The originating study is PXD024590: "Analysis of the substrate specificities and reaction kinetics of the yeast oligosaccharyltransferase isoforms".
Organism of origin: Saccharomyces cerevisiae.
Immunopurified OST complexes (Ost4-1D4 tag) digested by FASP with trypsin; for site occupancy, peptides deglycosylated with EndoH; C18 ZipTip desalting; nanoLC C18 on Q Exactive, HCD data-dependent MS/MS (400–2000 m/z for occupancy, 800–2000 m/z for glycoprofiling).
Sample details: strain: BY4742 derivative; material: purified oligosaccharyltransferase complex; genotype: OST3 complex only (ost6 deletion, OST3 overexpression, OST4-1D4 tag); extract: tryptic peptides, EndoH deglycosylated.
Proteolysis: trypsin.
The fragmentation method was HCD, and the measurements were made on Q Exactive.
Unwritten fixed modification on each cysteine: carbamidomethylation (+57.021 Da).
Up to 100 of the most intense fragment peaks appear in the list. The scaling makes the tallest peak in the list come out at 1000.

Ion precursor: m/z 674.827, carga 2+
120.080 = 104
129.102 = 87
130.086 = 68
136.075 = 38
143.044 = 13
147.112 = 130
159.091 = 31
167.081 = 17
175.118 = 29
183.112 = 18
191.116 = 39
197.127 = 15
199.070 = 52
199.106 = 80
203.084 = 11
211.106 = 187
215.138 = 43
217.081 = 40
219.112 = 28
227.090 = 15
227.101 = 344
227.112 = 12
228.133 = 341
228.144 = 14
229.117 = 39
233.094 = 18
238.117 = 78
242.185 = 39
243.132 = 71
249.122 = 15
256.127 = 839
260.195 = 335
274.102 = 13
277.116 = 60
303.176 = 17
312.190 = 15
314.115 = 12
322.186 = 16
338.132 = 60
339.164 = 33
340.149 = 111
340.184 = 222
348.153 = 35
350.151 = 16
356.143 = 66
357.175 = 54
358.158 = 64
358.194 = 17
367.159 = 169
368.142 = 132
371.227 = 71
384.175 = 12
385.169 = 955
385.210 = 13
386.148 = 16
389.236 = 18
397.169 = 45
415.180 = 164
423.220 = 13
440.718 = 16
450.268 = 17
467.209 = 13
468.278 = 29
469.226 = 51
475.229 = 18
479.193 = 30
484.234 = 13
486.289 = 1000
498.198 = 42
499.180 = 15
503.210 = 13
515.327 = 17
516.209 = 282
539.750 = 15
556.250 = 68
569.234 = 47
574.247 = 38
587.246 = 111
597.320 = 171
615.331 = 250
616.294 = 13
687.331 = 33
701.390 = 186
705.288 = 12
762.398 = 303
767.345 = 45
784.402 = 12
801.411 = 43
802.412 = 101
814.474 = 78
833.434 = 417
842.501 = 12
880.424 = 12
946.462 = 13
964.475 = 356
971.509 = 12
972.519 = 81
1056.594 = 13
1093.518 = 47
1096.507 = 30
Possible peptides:
#1 [+27.9949]-NLEMAFEPEIK, 85%
Elemental formula: C60H93N13O20S; Monoisotopic mass: 1347.6381 Da; Intensity explained: 80%; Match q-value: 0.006; Protein match: Dolichyl-diphosphooligosaccharide--protein glycosyltransferase subunit SWP1 (SWP1, Q02795); Species: Saccharomyces cerevisiae
Identified fragments:
y4	486.29
b3	385.17
b2	256.13
y7	833.43
y8	964.48
int EP	227.10
a2	228.13
y2	260.20
y6	762.40
b4	516.21
y5	615.33
int PEI	340.18
y5-H2O	597.32
b3-H2O	367.16
b3-NH3	368.14
y1	147.11
b5	587.25
immonium F	120.08
y1-H2O	129.10
int EP-CO	199.11
b2-H2O	238.12
y3-H2O	371.23
int LE	243.13
y1-NH3	130.09
int EPE	356.14
int FE	277.12
int EPE-H2O	338.13
a3	357.18
int EPEI	469.23
b5-H2O	569.23
y9	1093.52
int LE-CO	215.14
b4-H2O	498.20
int AF-CO	191.12
y2-H2O	242.19
int AFE	348.15
int EMAF	479.19
y4-H2O	468.28
int AF	219.11
y3	389.24
int MAF	350.15
b4-NH3	499.18
int FE-CO	249.12
int FEPE	503.21
b1	143.04
y8-H2O	946.46
int MA	203.08